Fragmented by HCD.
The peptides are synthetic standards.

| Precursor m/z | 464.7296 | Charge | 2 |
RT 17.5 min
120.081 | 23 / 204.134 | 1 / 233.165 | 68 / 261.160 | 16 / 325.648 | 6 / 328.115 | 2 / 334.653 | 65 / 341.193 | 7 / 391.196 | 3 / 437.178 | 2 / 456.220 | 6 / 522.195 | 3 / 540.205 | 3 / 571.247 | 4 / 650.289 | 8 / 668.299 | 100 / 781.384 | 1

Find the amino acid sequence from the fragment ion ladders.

For precursor m/z 464.7296 and charge 2+: neutral mass 927.445 Da.

The y series is read from the C-terminus and starts from water plus a proton (19.018):
y2 204.134: +185.116 = a gap that fits G + K (order open)
y3 341.193: +137.059 = H
y4 456.220: +115.027 = D
y5 571.247: +115.027 = D
y6 668.299: +97.052 = P
y7 781.384: +113.085 = L/I
Spacing between the final y ion and MH+: 147.07 = F

Together the steps give FLPDDH<185.116>, with each open stretch written as its mass. L stands for leucine or isoleucine, which have the same mass.

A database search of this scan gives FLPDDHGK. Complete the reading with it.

185.116 Da is GK, whose residues add up to 185.116.
The whole peptide comes to 927.445 Da, against 927.445 measured.

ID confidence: 99%
Marked peaks:
120.081,imm F
204.134,y2
233.165,a2
261.160,b2
325.648,y6-H2O^2
328.115,int PDD
334.653,y6^2
341.193,y3
391.196,y7^2
456.220,y4
522.195,int PDDHG
571.247,y5
650.289,y6-H2O
668.299,y6
781.384,y7